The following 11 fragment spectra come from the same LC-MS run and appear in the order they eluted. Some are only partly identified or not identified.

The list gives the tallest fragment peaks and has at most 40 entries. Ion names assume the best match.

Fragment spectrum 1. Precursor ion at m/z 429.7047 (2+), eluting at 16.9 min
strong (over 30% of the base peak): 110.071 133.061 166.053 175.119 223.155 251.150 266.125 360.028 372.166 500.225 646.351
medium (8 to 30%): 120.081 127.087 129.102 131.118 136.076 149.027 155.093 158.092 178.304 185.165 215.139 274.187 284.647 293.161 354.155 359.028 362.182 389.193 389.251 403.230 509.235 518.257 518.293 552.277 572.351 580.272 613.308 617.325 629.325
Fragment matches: imm(H) (110.071), y1 (166.053), b2 (251.150), a2 (223.155), b3-H2O (362.182), b4 (509.235), y2-CH4SO (215.139), b5 (580.272), a5 (552.277)
Candidate sequences:
1) HLEEAIM(ox) (0.98)
Theoretical neutral mass: 857.3953 Da; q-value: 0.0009; Precursor neutral mass: 857.395 Da; Specificity: one end was not made by the enzyme; Order taken from the database: H1-L2

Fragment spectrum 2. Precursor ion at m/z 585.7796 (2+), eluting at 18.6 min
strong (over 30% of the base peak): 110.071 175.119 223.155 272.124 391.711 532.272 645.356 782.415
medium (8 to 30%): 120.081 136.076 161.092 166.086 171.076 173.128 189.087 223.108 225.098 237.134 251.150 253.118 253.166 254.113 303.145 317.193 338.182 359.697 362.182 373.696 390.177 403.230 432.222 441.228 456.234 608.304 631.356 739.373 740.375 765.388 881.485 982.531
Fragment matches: imm(H) (110.071), y1 (175.119), a2 (223.155), b2 (251.150), imm(F) (120.081), y3 (317.193), b3-H2O (362.182), y4 (432.222)
Candidate sequences:
1) HLEDFPN(deam)AAR (0.50)
Precursor neutral mass: 1169.545 Da

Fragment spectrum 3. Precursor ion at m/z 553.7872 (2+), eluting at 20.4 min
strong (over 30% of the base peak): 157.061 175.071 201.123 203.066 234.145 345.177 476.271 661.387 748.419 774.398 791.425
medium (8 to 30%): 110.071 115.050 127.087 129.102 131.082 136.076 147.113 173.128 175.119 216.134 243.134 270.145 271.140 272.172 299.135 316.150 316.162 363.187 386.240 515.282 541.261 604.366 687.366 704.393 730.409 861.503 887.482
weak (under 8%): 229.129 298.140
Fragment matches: b2 (203.066), y2 (234.145), y4 (476.271), y7 (791.425), y7-NH3 (774.398), a2 (175.071), y3-H2O (345.177), internal-LS (201.123), y1-H2O (129.102), y3 (363.187), y6-NH3 (687.366), y6 (704.393), internal-SGK(carb) (316.162), y1 (147.113), b3 (316.150), y8-NH3 (887.482), internal-LE (243.134), internal-LS-CO (173.128), y2-H2O (216.134), b3-H2O (298.140), internal-GK(carb) (229.129)
Candidate sequences:
1) SDLSGK(carb)LESK (0.85)
Theoretical neutral mass: 1105.5615 Da; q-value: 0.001; Species: Scylla paramamosain; Precursor neutral mass: 1105.560 Da; Order taken from the database: S1-D2, G5-K6

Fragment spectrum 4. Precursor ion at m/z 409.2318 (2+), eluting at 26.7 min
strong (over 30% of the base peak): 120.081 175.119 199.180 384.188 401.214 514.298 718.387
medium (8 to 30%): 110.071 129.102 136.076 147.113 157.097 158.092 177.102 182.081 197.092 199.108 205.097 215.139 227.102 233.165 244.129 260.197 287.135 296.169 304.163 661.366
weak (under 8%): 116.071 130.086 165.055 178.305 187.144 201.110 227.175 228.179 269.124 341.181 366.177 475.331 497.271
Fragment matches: imm(F) (120.081), y6 (718.387), y3 (401.214), y1 (175.119), y3-NH3 (384.188), b5 (514.298), internal-PE (227.102), y5 (661.366), a2 (129.102), b2 (157.097), internal-PE-CO (199.108), internal-GF-CO (177.102), y2-NH3 (287.135), y1-NH3 (158.092), b3 (304.163), internal-GF (205.097), y4-NH3 (497.271)
Candidate sequences:
1) VGFLPER (0.99)
Theoretical neutral mass: 816.4494 Da; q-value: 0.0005; Species: Scylla paramamosain; Precursor neutral mass: 816.449 Da; Specificity: one end was not made by the enzyme; Order taken from the database: none

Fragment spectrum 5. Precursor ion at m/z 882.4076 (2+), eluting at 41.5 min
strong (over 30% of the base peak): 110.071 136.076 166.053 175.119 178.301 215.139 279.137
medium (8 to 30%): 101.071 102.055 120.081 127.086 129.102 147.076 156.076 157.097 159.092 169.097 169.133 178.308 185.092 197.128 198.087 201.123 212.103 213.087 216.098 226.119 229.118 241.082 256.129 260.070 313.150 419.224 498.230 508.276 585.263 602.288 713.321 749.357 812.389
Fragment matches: y1 (166.053), y2 (279.137), y2-CH4SO (215.139), internal-AGS (216.098), imm(E) (102.055), imm(Q) (101.071), b8 (713.321), b2 (185.092), a2 (157.097), internal-PAGSNA (498.230), internal-PAG (226.119), b4 (313.150), b7 (585.263), b3 (256.129), internal-AGS-H2O (198.087), b9 (812.389)
Candidate sequences:
1) SPAGSNAQVEELSSQLM(ox) (0.99)
Theoretical neutral mass: 1762.8043 Da; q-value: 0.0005; Species: Scylla paramamosain; Precursor neutral mass: 1762.801 Da; Specificity: one end was not made by the enzyme; Order taken from the database: S1-P2, S5-A7, E10-Q15

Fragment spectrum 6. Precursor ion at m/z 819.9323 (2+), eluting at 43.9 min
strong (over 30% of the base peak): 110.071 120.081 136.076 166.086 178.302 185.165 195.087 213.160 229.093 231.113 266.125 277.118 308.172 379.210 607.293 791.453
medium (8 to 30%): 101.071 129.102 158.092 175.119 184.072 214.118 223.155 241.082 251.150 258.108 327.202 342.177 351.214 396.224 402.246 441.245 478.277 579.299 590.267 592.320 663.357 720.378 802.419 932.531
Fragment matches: imm(H) (110.071), a2 (185.165), imm(F) (120.081), internal-AGH (266.125), y1 (166.086), y2-H2O (277.118), internal-IAGH (379.210), b2 (213.160), internal-GHI (308.172), b8-NH3 (802.419), b3 (327.202), internal-NNI (342.177), b4 (441.245), b9 (932.531), imm(Q) (101.071)
Candidate sequences:
1) LVNNIAGHIVNAQEF (0.65)
Precursor neutral mass: 1637.850 Da

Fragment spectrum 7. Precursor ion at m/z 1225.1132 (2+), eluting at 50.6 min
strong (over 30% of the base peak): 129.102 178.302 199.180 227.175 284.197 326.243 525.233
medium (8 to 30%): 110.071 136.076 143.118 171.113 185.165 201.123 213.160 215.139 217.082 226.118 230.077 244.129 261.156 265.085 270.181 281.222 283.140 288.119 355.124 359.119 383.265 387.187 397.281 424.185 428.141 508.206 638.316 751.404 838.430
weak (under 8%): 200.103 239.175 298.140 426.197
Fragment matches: b2 (227.175), a2 (199.180), y4 (525.233), b3 (326.243), internal-LVA (284.197), y1-H2O (129.102), internal-VA (171.113), y2 (261.156), y3 (424.185), y5 (638.316), b4 (397.281), internal-TM(diox) (265.085), internal-VA-CO (143.118), internal-LV (213.160), internal-VAV (270.181), internal-TDA (288.119), y2-NH3 (244.129), internal-TD (217.082), internal-VT (201.123), y7 (838.430), internal-ND (230.077), internal-LV-CO (185.165), internal-IT (215.139), internal-LVAV (383.265), y6 (751.404), y4-NH3 (508.206), internal-NDE (359.119), internal-AVTD (387.187), internal-AQ (200.103)
Candidate sequences:
1) LLVAVTDAQQDVNDESIITM(diox)NK (0.40)
Precursor neutral mass: 2448.212 Da

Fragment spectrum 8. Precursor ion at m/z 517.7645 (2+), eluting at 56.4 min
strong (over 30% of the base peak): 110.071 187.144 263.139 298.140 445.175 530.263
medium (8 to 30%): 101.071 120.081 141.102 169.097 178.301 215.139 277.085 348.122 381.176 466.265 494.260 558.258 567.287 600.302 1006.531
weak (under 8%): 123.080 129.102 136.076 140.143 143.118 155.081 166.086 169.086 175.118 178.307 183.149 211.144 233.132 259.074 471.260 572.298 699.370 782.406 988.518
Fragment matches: a2 (187.144), y2 (263.139), internal-PAEM(ox) (445.175), internal-PAE (298.140), internal-PAEM(ox)L (558.258), b5-H2O (494.260), imm(F) (120.081), b2 (215.139), internal-AEM(ox) (348.122), y1 (166.086)
Candidate sequences:
1) TLPAEM(ox)LPF (0.35)
Precursor neutral mass: 1033.514 Da

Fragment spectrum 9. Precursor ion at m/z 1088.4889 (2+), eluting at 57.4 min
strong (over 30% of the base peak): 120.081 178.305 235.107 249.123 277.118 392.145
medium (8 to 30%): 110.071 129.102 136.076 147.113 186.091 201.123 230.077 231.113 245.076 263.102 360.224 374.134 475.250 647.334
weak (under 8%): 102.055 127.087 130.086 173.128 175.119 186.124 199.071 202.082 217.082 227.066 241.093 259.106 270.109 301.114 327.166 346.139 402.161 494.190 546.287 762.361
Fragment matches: imm(F) (120.081), b2 (277.118), a2 (249.123), b3 (392.145), internal-DF-CO (235.107), internal-DF (263.102), b3-H2O (374.134), internal-ED (245.076), internal-SL (201.123), y1-H2O (129.102), y6 (647.334), y3 (360.224), y4 (475.250), y1 (147.113), internal-DN (230.077), y5 (546.287), internal-DT (217.082), b2-H2O (259.106), internal-ADN (301.114), internal-NS (202.082), imm(E) (102.055), internal-DT-H2O (199.071), internal-ED-H2O (227.066), internal-SL-CO (173.128), y1-NH3 (130.086), y7 (762.361), internal-TADN (402.161)
Candidate sequences:
1) FEDFEFDLGNSLDTADNVK (0.90)
Theoretical neutral mass: 2174.9644 Da; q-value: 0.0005; Precursor neutral mass: 2174.963 Da; Specificity: one end was not made by the enzyme; Order taken from the database: F1-E2, F4-L12, N17-V18

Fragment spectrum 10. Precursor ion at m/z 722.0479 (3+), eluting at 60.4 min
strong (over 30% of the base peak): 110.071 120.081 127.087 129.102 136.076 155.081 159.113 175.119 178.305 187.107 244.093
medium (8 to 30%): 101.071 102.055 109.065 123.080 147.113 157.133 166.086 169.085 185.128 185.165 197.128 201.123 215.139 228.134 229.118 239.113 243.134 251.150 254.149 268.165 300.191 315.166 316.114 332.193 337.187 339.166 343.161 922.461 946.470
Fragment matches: imm(F) (120.081), a2 (159.113), y1-H2O (129.102), b2 (187.107), b3 (300.191), y3 (332.193), y2-NH3 (201.123), imm(Q) (101.071), internal-VDQ (343.161), y1 (147.113), y3-NH3 (315.166), y9 (922.461)
Candidate sequences:
1) SVLVDQVTSALQGSFDALNAK with an M+1 precursor (0.70)
Precursor neutral mass: 2163.122 Da (M+1 peak)

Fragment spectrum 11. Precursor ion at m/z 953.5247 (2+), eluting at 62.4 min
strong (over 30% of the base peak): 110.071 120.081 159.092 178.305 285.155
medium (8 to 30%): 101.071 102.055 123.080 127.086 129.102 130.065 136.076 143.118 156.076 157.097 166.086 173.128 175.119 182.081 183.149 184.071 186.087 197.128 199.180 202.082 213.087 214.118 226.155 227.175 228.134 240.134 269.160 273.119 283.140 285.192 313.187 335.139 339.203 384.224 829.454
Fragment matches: imm(F) (120.081), b3 (285.155), a2 (129.102), imm(Y) (136.076), imm(Q) (101.071), y1 (182.081), b2 (157.097), b9 (829.454)
Candidate sequences:
1) VGQIGFGVAVVGGVVNSALY (0.45)
Precursor neutral mass: 1905.035 Da

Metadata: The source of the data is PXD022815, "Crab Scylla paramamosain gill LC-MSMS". Organism: Scylla paramamosain. Gill proteins extracted with 8 M urea and sonication, cleaned up, separated by SDS-PAGE in five fractions, in-gel trypsin digestion, fractions pooled; C18 nanoLC with 194 min gradient on Orbitrap Fusion Lumos, DDA HCD; MaxQuant LFQ. Protein digestion was performed with trypsin. Spectra from Orbitrap Fusion Lumos, fragmentation method HCD.